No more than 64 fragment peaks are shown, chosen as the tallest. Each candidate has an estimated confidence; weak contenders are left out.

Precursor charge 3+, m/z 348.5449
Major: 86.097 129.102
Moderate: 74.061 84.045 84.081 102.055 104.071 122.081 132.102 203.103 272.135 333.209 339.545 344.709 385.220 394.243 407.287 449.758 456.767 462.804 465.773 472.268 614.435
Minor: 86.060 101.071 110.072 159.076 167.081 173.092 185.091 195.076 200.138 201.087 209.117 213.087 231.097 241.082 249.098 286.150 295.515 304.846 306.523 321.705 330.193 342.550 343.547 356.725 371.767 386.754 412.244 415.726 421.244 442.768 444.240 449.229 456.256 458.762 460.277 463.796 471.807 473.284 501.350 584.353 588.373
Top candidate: RDLAKKEAL
Chance of being right: 99%
Mods: none
Chemical formula: C45H82N14O14
Monoisotopic mass: 1042.6135 Da
Precursor mass error: -0.6 ppm
Cleavages seen: 7 of 8
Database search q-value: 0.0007
Source protein: Chromodomain-helicase-DNA-binding protein 1 (CHD1, O14646)
Observed mass: 1042.613 Da
Marked peaks:
- 132.10: y1
- 460.28: y4
- 588.37: y5
- 386.75: y7^2
- 272.14: b2
- 385.22: b3
- 456.26: b4
- 584.35: b5
- 356.73: b6^2
- 421.24: b7^2
- 456.77: b8^2
- 412.24: b7-18^2
- 84.05: imm(E-18)
- 84.08: imm(K-17)
- 86.10: imm(L/I)
- 102.06: imm(E)

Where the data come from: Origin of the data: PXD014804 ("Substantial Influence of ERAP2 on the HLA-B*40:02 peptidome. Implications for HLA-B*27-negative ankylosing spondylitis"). The sample originates from Homo sapiens. Conditions of this sample: strain: HMy2.C1R transfected with HLA-B*40:02; material: B lymphoblastoid cells; extract: HLA class I-bound peptides (W6/32 immunoaffinity, acid elution). No digest: the peptides were measured without adding a protease. These are HCD spectra acquired on Q Exactive.